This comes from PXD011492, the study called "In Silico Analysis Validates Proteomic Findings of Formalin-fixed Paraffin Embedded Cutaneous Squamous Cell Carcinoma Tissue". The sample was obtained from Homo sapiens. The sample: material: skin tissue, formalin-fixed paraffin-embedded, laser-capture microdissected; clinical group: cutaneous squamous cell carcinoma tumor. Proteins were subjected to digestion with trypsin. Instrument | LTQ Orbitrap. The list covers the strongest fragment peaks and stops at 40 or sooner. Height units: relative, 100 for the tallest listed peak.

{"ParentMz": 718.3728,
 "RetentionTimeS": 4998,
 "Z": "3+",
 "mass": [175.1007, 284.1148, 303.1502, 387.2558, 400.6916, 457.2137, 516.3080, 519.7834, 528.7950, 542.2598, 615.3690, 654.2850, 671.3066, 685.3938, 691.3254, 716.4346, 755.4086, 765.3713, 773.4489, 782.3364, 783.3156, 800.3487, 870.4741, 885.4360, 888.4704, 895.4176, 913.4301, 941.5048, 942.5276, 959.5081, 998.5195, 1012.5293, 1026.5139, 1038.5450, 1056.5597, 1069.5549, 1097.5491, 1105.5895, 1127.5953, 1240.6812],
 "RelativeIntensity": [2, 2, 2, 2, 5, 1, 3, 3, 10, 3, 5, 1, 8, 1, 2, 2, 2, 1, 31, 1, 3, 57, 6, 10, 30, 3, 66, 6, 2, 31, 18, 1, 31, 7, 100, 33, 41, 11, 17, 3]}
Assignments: [(516.3080, "y4"), (773.4489, "y7"), (888.4704, "y8"), (959.5081, "y9"), (1056.5597, "y10"), (1127.5953, "y11"), (1240.6812, "y12"), (542.2598, "b4"), (671.3066, "b5"), (800.3487, "b6"), (913.4301, "b7"), (457.2137, "b7(2+)"), (1026.5139, "b8"), (1097.5491, "b9"), (941.5048, "y9-H2O"), (1038.5450, "y10-H2O"), (519.7834, "y10-H2O(2+)"), (654.2850, "b5-NH3"), (782.3364, "b6-H2O"), (783.3156, "b6-NH3"), (895.4176, "b7-H2O"), (885.4360, "a7"), (998.5195, "a8"), (1069.5549, "a9")]
Match: (cam)-AREQEELLAPADGTVELVR
Posterior probability: 0.70